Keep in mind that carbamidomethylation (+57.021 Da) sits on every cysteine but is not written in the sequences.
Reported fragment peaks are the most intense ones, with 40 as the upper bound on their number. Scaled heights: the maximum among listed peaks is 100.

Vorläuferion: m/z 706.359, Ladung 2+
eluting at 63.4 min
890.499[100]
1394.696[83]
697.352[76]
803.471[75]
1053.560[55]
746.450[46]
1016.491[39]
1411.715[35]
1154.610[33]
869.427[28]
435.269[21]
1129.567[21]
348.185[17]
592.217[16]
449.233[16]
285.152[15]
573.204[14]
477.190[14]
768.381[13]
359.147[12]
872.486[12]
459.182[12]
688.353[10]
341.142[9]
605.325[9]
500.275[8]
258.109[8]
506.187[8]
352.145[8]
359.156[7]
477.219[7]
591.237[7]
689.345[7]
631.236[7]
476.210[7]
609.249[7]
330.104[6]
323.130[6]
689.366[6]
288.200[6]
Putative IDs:
1. QETYSGPTLFLR (99%)
Modified residues: none | Calculated monoisotopic mass: 1410.7143 Da | Matched intensity: 59% | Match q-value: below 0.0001 | From protein: sn-1-specific diacylglycerol lipase ABHD11 (ABHD11, Q3SZ73) | Precursor neutral mass: 1410.703 Da
Peak annotations: 288.200 y2 +LR, 435.269 y3 +F, 746.450 y6 +PTL, 803.471 y7 +G, 890.499 y8 +S, 1053.560 y9 +Y, 1154.610 y10 +T, 258.109 b2 +QE, 359.156 b3 +T, 609.249 b5 +YS, 872.486 y8-H2O, 341.142 b3-H2O, 591.237 b5-H2O, 592.217 b5-NH3, 697.352 precursor-H2O^2, 1411.715 precursor, 352.145 internal-TYS

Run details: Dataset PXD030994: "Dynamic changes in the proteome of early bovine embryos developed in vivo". In terms of species, the sample is from Bos taurus. Sample details: strain: Holstein (donor dams); material: pooled embryos; setting: developed in vivo; time: blastocyst. The proteins were cleaved with trypsin. The instrument was timsTOF Pro.